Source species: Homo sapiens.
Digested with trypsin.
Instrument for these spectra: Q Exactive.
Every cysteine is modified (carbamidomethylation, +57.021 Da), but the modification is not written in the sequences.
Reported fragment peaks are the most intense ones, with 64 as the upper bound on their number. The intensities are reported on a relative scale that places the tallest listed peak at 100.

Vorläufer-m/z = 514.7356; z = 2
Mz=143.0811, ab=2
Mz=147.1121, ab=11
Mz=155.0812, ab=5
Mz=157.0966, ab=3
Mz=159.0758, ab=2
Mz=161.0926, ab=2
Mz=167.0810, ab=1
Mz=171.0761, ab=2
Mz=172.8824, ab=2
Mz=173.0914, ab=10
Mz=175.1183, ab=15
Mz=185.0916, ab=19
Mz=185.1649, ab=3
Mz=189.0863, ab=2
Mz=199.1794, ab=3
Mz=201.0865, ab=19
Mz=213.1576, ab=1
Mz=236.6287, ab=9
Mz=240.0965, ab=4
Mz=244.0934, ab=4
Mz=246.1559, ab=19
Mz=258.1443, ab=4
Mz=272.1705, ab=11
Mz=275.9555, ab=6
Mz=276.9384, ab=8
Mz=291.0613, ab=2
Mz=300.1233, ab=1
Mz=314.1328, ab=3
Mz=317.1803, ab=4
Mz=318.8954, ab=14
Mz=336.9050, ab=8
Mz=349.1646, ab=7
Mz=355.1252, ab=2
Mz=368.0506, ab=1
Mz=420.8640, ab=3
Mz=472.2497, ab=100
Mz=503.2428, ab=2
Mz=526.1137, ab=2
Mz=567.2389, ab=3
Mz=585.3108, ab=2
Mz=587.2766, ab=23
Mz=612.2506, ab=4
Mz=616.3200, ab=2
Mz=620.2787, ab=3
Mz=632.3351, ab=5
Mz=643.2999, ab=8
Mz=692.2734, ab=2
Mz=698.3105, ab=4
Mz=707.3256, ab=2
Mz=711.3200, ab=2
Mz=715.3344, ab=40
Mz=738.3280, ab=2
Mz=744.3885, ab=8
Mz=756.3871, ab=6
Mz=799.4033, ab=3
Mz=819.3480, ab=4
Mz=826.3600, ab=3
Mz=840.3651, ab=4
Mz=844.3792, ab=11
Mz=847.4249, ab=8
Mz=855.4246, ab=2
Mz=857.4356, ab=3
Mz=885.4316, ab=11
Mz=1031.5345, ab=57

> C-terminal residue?
Arginine, symbol R.

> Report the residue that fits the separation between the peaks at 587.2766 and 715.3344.
It works out to 128.0578, which fits glutamine (Q) (residue mass 128.0586).

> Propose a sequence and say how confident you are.
(ac)-AAEQDPEAR
Confidence: 0.99

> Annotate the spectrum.
472.2497 y4+, 715.3344 y6+, 587.2766 y5+, 246.1559 y2+, 185.0916 b2+, 201.0865 AE internal, 175.1183 y1+, 844.3792 y7+, 173.0914 AE-CO internal, 236.6287 y4++, 349.1646 y6-H2O++, 244.0934 QD internal, 698.3105 y6-NH3+, 314.1328 b3+, 826.3600 y7-H2O+, 157.0966 a2+, 167.0810 b2-H2O+

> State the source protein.
Nicotinate phosphoribosyltransferase (NAPRT, Q6XQN6), residues 2 to 10.

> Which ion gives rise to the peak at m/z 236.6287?
You are looking at y4++ at m/z 236.6287, which corresponds to the last 4 residues (PEAR), charge 2+.